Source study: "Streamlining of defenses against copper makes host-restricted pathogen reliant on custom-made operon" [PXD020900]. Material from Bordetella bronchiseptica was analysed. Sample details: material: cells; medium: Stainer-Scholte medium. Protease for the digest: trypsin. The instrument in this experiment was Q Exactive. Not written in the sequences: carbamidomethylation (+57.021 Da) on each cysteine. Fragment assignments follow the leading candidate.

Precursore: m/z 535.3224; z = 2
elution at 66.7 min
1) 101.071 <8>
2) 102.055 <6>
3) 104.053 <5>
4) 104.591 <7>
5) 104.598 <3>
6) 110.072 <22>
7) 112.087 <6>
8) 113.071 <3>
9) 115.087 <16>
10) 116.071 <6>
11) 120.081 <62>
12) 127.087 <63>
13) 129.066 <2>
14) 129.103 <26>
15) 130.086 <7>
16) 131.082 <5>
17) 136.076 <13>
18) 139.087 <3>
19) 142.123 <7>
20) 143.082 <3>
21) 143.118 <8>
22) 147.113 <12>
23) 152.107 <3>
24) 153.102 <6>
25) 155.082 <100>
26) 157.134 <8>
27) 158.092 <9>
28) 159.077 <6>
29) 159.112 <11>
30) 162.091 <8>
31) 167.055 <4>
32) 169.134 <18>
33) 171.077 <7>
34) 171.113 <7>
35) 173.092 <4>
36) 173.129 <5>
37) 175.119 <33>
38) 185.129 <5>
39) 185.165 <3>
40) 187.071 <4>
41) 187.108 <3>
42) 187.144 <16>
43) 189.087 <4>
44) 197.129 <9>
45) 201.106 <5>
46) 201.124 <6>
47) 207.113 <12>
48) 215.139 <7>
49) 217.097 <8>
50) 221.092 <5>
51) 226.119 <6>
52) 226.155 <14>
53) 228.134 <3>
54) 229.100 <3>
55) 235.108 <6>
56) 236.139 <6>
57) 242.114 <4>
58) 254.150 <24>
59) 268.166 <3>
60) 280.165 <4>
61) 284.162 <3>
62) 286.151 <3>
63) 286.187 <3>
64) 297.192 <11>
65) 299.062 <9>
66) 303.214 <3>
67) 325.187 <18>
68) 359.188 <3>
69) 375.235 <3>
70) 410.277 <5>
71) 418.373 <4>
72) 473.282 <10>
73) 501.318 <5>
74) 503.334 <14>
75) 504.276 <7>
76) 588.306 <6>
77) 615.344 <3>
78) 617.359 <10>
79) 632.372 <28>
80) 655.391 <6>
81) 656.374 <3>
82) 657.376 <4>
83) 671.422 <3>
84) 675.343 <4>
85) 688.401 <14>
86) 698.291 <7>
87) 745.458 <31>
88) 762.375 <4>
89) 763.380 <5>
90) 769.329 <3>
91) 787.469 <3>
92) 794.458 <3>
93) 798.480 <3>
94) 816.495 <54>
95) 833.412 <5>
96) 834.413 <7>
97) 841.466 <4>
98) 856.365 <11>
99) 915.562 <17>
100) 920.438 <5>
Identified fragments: 147.113 -> y1, 303.214 -> y2, 503.334 -> y4, 632.372 -> y5, 745.458 -> y6, 816.495 -> y7, 915.562 -> y8, 155.082 -> b2, 254.150 -> b3, 325.187 -> b4, 129.103 -> y1-18, 130.086 -> y1-17, 286.187 -> y2-17, 615.344 -> y5-17, 798.480 -> y7-18, 236.139 -> b3-18, 127.087 -> a2, 226.155 -> a3, 297.192 -> a4, 268.166 -> PVA internal, 102.055 -> E immonium, 112.087 -> R-17 immonium
Likeliest peptide: GPVAIESIRK
Estimated confidence: confident
Next best: none found
Formula: C47H84N14O14 | Calculated monoisotopic mass: 1068.6291 Da | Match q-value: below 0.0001 | From protein: Fumarate hydratase class I (L490_3902, A0ABR4RAP3) | Position in protein: 440-449 | Measured neutral mass: 1068.630 Da | Order taken from the database: G1-P2, S7-I8
Probably co-isolated: FSASSDGIQR (2+, m/z 534.26): 175.119 -> y1, 235.108 -> b2, 473.282 -> y4, 675.343 -> y6, 762.375 -> y7, 833.412 -> y8